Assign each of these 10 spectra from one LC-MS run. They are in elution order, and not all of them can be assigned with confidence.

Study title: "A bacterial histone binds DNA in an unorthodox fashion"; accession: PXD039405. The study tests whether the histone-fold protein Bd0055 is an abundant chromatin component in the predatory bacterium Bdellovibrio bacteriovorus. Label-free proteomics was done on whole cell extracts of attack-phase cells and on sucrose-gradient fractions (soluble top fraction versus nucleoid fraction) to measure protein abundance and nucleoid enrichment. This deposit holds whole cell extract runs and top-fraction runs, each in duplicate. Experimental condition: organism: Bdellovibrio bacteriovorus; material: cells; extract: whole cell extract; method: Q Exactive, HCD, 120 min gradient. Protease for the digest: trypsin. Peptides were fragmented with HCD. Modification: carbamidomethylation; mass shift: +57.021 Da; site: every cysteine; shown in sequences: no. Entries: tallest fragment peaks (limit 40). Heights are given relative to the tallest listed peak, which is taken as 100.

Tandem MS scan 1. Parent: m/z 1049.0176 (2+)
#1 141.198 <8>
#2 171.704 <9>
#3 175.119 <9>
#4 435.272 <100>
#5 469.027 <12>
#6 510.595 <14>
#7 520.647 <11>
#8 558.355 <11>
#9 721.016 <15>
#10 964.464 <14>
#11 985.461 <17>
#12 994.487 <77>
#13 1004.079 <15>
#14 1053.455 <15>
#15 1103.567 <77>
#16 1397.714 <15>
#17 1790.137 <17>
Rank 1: none found

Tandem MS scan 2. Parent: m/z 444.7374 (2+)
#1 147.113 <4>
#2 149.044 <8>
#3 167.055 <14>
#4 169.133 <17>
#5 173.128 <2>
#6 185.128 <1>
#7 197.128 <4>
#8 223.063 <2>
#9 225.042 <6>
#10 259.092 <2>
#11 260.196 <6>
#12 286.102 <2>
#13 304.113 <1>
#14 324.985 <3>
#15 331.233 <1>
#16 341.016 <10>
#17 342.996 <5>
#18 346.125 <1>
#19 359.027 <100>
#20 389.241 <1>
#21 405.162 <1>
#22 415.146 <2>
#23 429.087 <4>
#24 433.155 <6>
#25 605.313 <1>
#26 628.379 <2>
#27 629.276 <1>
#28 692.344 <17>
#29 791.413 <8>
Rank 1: PVSSEEIK, 90%
Elemental formula: C38H65N9O15
Calculated mass: 887.4600 Da
Assignments: 147.113 -> y1, 260.196 -> y2, 389.241 -> y3, 605.313 -> y5, 692.344 -> y6, 791.413 -> y7, 197.128 -> b2, 629.276 -> b6, 169.133 -> a2, 286.102 -> SSE-H2O internal, 304.113 -> SSE internal, 346.125 -> SEE internal, 433.155 -> SSEE internal

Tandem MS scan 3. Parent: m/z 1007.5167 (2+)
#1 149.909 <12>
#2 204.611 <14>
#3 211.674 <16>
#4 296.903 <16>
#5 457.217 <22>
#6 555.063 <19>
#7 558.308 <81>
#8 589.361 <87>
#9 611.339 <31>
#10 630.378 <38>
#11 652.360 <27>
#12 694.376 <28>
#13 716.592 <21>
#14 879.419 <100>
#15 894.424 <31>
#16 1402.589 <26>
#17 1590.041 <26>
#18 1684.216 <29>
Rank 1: unidentified

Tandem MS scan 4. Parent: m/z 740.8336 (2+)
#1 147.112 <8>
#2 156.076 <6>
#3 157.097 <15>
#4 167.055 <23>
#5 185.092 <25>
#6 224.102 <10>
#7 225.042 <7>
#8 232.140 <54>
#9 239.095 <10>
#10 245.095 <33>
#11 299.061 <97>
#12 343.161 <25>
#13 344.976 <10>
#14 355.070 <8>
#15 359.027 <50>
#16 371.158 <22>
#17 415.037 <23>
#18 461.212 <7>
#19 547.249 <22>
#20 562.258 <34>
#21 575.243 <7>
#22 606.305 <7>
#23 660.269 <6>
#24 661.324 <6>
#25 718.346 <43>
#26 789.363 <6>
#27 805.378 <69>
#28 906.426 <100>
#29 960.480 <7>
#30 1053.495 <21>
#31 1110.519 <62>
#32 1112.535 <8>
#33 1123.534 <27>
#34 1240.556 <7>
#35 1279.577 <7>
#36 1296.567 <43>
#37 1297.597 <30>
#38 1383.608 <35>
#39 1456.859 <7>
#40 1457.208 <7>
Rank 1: not identified

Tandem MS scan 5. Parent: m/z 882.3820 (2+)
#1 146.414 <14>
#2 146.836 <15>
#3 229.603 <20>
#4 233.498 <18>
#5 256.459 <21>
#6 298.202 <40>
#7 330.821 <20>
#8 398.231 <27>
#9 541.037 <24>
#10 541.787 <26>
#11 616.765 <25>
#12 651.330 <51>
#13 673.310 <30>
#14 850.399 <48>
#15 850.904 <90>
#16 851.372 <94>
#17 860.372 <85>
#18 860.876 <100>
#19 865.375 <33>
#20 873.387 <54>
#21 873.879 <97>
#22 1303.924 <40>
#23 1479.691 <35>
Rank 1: none found

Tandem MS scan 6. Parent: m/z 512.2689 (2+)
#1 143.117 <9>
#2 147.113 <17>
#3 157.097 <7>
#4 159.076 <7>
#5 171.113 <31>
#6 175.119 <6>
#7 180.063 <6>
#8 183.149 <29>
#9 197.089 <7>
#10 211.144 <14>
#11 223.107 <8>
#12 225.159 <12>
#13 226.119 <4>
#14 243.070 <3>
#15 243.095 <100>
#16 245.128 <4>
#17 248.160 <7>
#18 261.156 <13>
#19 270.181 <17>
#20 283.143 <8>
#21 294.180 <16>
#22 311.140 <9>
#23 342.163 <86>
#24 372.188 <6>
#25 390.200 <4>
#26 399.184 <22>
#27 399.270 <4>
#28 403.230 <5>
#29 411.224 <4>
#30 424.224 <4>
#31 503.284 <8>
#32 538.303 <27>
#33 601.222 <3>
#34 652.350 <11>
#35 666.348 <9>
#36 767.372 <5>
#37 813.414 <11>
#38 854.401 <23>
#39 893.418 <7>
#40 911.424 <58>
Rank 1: no peptide assigned

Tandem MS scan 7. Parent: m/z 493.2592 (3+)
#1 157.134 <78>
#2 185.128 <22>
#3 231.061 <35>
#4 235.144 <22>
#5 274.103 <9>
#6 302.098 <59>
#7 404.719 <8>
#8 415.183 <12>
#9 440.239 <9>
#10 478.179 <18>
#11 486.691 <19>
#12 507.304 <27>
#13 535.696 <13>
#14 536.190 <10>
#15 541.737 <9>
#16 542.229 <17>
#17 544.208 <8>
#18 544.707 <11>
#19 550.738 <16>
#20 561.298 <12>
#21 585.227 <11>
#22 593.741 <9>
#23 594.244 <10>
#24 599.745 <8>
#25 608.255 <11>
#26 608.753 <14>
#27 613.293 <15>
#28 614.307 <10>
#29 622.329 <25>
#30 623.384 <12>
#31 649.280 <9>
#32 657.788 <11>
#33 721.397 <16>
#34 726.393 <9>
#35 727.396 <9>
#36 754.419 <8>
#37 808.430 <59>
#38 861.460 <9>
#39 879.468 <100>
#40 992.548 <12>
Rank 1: no confident match

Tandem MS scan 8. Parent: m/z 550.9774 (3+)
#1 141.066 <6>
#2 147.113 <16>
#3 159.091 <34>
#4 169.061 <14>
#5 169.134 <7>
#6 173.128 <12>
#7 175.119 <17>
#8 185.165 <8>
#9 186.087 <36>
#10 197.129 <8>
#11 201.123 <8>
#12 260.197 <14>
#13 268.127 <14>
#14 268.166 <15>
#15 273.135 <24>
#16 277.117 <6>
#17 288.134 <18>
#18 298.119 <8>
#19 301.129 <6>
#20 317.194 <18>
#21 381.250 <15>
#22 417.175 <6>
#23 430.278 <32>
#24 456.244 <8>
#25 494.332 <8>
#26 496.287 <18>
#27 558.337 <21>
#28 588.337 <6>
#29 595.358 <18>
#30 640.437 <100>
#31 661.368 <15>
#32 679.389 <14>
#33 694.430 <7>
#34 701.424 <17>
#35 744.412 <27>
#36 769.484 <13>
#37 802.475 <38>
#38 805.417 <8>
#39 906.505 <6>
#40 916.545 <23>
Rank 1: unidentified

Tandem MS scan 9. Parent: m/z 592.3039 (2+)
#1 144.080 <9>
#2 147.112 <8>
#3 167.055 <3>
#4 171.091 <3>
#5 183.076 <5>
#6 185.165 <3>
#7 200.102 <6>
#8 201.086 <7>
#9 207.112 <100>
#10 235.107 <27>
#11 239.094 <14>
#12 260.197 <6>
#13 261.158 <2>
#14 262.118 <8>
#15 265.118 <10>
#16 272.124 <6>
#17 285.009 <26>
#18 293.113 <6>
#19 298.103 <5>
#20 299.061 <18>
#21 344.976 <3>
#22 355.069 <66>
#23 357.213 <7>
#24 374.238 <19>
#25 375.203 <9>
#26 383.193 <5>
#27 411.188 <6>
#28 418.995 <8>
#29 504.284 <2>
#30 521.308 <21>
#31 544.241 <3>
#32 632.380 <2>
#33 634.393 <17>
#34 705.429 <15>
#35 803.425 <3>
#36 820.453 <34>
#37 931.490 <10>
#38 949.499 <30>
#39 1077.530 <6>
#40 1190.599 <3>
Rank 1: AYIEGFENLK, 40%; else AYEIGFENLK, 15%
The order of two neighbouring residues is in doubt.
Assignments for the first candidate: 147.112 -> y1, 260.197 -> y2, 374.238 -> y3, 949.499 -> y8, 235.107 -> b2, 357.213 -> y3-NH3, 931.490 -> y8-H2O, 207.112 -> a2

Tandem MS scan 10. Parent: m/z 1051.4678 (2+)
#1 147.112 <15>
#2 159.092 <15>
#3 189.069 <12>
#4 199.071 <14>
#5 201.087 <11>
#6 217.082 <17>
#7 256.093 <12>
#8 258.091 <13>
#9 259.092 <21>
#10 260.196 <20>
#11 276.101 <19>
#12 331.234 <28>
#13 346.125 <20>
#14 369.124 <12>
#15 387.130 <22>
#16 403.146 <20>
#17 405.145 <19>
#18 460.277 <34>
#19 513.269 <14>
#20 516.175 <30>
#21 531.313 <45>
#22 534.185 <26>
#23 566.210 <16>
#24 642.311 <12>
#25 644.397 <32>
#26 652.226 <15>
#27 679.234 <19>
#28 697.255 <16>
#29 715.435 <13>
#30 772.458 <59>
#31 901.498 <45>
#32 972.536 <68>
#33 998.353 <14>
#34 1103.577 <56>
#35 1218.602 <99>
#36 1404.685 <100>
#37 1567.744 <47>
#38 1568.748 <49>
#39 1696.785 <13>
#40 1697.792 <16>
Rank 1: none found